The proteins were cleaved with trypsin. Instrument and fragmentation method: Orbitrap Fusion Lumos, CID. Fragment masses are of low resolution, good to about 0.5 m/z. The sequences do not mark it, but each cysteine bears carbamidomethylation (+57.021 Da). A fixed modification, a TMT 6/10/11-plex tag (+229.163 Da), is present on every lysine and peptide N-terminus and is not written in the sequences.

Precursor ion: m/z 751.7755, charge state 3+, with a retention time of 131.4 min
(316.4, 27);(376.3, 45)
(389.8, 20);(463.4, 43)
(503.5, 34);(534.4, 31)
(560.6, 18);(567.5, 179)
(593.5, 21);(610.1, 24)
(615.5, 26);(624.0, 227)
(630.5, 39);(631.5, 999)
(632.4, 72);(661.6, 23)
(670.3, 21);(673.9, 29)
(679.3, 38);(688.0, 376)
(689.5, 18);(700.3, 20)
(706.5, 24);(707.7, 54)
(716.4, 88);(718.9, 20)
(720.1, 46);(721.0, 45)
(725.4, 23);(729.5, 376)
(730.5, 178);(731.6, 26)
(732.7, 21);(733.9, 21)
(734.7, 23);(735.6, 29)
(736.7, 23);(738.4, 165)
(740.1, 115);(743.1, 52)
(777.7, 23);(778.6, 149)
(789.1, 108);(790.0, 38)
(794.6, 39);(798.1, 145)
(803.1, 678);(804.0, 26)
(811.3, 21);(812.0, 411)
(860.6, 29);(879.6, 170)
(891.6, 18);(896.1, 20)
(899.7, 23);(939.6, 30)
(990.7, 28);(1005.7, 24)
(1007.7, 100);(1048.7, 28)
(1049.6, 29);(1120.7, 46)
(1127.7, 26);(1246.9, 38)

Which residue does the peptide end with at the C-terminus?
Lysine [K].

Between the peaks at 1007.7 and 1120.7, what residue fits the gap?
Gap 113.0: leucine or isoleucine (L/I), residue mass 113.1.

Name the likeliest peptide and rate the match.
ILHLANNQLQTFPASK [secure, 99%]

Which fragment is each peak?
y(1)	376.3
y(2)	463.4
y(3)	534.4
y(4)	631.5
y(4)(2+)	316.4
y(5)	778.6
y(6)	879.6
y(7)	1007.7
y(8)	1120.7
y(14)(2+)	899.7
b(3)	593.5
b(4)	706.5
b(6)	891.6
b(7)	1005.7
b(8)(2+)	567.5
b(9)	1246.9
b(9)(2+)	624.0
b(10)(2+)	688.0
b(11)(2+)	738.4
b(12)(2+)	812.0
b(13)(2+)	860.6
b(15)(2+)	939.6
b(11)-H2O(2+)	729.5
b(12)-H2O(2+)	803.1
y(4) iso1	632.4

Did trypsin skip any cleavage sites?
It has none.

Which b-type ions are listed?
b3, b4, b6, b7, b8, b9, b10, b11, b12, b13 and b15.